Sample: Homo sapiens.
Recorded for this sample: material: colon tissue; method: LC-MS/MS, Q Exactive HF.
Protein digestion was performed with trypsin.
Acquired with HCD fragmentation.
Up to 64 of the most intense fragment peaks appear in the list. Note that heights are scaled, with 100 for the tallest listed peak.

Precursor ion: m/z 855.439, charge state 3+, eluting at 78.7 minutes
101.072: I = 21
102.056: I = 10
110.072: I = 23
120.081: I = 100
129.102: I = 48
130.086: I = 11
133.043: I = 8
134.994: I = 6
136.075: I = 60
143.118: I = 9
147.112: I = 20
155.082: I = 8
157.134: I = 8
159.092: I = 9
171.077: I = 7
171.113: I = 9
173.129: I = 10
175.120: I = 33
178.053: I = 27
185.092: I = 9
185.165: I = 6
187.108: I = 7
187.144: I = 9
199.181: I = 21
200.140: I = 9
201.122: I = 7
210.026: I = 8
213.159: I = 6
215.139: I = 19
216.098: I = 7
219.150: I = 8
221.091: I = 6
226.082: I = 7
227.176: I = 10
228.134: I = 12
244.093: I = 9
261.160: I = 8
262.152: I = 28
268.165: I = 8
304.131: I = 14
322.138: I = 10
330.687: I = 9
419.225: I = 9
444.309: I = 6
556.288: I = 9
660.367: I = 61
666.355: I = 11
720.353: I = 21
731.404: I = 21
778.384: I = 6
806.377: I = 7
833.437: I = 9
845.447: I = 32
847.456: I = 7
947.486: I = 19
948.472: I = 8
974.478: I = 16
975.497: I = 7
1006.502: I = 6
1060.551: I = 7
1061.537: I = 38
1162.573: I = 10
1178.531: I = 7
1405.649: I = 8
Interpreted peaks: y1 175.12, y2 262.15, y6 660.37, y6++ 330.69, y7 731.40, y8 845.45, y9 974.48, y10 1061.54, y11 1162.57, y13 1405.65, b6 720.35, b7 833.44, b8 947.49, b9 1060.55, internal TV-CO 173.13, internal VI-CO 185.17, internal VS 187.11, internal IN-CO 200.14, internal TV 201.12, internal VI 213.16, internal DQ-CO 216.10, internal IN 228.13, internal DQ 244.09, imm Q 101.07, imm E 102.06, imm F 120.08
Interpretation: KSFEEVINLVDQTSENAPTTVSR
How sure: probable, 90%
PTMs: none
Bond coverage: 13 of 22
Residues whose order the peaks leave open: K1-V6, D11-Q12, P18-V21